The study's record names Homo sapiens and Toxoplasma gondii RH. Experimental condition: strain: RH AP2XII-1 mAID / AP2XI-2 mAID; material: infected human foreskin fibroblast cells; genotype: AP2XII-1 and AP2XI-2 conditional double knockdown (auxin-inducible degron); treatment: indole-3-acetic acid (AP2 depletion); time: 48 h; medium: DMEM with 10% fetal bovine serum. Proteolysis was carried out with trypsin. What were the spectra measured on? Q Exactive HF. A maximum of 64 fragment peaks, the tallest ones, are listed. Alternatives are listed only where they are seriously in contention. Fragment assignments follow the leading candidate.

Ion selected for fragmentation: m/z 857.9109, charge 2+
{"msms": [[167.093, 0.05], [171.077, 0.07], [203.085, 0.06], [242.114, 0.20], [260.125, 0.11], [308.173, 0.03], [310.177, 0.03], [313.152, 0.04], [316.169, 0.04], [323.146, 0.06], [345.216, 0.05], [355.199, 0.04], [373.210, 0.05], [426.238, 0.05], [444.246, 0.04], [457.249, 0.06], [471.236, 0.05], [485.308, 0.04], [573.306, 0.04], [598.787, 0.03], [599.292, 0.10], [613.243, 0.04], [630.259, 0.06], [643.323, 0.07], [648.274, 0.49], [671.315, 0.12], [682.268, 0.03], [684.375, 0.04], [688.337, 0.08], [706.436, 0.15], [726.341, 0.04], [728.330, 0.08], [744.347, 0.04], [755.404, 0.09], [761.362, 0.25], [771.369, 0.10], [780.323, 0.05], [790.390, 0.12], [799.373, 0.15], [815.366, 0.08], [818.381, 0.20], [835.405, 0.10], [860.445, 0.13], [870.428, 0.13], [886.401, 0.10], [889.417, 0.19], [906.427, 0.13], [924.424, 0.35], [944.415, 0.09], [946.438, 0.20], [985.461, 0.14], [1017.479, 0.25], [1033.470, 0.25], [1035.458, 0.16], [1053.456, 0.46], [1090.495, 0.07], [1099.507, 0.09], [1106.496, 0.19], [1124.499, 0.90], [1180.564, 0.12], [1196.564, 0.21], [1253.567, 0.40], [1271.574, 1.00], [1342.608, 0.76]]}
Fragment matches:
mz,ion
648.27,y5
761.36,y6
924.42,y7
1053.46,y8
1124.50,y9
1271.57,y10
1342.61,y11
260.13,b3
373.21,b4
444.25,b5
630.26,y5-H2O
1035.46,y8-H2O
1106.50,y9-H2O
1253.57,y10-H2O
171.08,b2-H2O
242.11,b3-H2O
355.20,b4-H2O
426.24,b5-H2O
573.31,b6-H2O
345.22,a4
308.17,internal LH[Carbamidomethyl]
323.15,internal H[Carbamidomethyl]Q
471.24,internal YLH[Carbamidomethyl]
599.29,internal YLH[Carbamidomethyl]Q
Leading candidate: TSALAFAEYLH[Carbamidomethyl]QSGY
How sure: medium, 70%
Not ruled out: something unlisted (very low, 30%)
Observed mass: 1713.807 Da